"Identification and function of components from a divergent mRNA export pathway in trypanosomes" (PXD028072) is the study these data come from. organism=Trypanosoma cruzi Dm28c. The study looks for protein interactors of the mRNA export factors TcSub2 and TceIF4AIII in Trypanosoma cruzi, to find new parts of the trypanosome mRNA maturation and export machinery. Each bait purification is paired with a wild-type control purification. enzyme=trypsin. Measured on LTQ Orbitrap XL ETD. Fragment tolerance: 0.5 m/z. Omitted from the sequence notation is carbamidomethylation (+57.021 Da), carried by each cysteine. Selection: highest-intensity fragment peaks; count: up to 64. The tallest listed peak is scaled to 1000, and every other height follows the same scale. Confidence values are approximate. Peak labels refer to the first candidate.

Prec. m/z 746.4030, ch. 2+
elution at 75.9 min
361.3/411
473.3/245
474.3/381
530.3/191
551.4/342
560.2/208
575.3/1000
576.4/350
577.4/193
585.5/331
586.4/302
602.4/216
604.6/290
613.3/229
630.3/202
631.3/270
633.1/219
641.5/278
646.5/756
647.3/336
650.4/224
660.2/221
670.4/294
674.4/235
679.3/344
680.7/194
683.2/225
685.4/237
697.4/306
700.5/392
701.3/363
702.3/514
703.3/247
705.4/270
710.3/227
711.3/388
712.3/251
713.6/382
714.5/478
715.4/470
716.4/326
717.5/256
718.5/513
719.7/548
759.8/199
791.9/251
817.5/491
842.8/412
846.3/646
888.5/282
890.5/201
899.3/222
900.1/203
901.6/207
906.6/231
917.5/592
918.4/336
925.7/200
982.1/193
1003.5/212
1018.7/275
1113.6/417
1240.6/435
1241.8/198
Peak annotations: 361.3 y3 +TLK | 474.3 y4 +I | 575.3 y5 +T | 646.5 y6 +A | 888.5 y8 +EI | 846.3 b7 | 917.5 b8 +A | 1113.6 b10-H2O | 576.4 y5 M+1 | 647.3 y6 M+1 | 918.4 b8 M+1
Proposed sequence: [+42.0106]-MLSTEEIATITLK (99%)
PTMs: acetylation on the N-terminus | Formula: C65H114N14O23S | Precursor mass error: +0.8 ppm | Measured neutral mass: 1490.791 Da | Residues the ladder does not order: M1-E5, E6-I7, T11-K13